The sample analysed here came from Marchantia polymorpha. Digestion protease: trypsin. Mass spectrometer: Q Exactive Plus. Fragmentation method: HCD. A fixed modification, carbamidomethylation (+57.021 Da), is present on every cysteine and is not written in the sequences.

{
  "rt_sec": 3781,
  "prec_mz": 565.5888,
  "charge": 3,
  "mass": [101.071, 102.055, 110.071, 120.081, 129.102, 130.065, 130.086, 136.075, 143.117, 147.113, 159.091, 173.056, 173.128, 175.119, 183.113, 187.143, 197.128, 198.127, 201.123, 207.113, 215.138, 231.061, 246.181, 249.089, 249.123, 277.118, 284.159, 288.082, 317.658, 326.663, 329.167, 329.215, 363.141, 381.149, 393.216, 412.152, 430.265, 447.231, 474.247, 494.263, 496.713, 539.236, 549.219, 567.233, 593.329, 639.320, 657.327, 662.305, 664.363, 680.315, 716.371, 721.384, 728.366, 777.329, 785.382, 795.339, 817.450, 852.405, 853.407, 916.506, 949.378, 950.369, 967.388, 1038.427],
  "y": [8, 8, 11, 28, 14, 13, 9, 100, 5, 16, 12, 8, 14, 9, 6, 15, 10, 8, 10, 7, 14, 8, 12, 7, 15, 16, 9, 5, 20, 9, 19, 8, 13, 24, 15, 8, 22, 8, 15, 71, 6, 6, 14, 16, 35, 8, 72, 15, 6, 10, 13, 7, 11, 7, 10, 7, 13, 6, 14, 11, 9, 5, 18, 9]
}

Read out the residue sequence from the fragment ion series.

The precursor m/z of 565.5888 at charge 3+ translates to a neutral mass of 1693.745 Da.

The y series goes from the C-terminus, and its starting value is water plus a proton (19.018):
y1 147.113: +128.095 = K
y2 246.181: +99.068 = V
y3 393.216: +147.035 = M(+15.99)
y4 494.263: +101.047 = T
y5 657.327: +163.064 = Y
y6 728.366: +71.039 = A
y7 785.382: +57.016 = G
From the last y ion to the intact peptide (MH+): 909.37 = a gap (residues unknown)

b ladder from the N-terminus, baseline proton = 1.007:
b? 381.149: +380.142 = a gap (residues unknown)
b? 567.233: +186.084 = W
b? 680.315: +113.082 = L/I
b? 795.339: +115.024 = D
b? 967.388: +172.049 = a gap that fits D + G (order open)
b? 1038.427: +71.039 = A

From b 795.339, y 785.382 and the neutral mass: 115.04 = D

Combined: [380.142 Da]WLDDGAYTM(ox)VK. These steps give only the mass of each gap. Read L as L or I.

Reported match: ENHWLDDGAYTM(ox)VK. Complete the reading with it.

380.142 = ENH (calculated 380.144)
Whole peptide: calculated 1693.741 Da, measured 1693.745.

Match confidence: 0.99
Annotation: {"102.055": "a1", "110.071": "H immonium", "129.102": "y1-18", "130.086": "y1-17", "136.075": "Y immonium", "147.113": "y1", "159.091": "W immonium", "173.056": "int. DG", "231.061": "int. DD", "246.181": "y2", "249.089": "int. TM(ox)", "288.082": "int. DDG", "329.167": "y5^2+", "329.215": "y3-64", "363.141": "b3-18", "381.149": "b3", "393.216": "y3", "412.152": "int. YTM(ox)", "430.265": "y4-64", "494.263": "y4", "539.236": "a4", "549.219": "b4-18", "567.233": "b4", "593.329": "y5-64", "639.320": "y5-18", "657.327": "y5", "662.305": "b5-18", "664.363": "y6-64", "680.315": "b5", "721.384": "y7-64", "728.366": "y6", "777.329": "b6-18", "785.382": "y7", "795.339": "b6", "949.378": "b8-18", "950.369": "b8-17", "967.388": "b8", "1038.427": "b9"}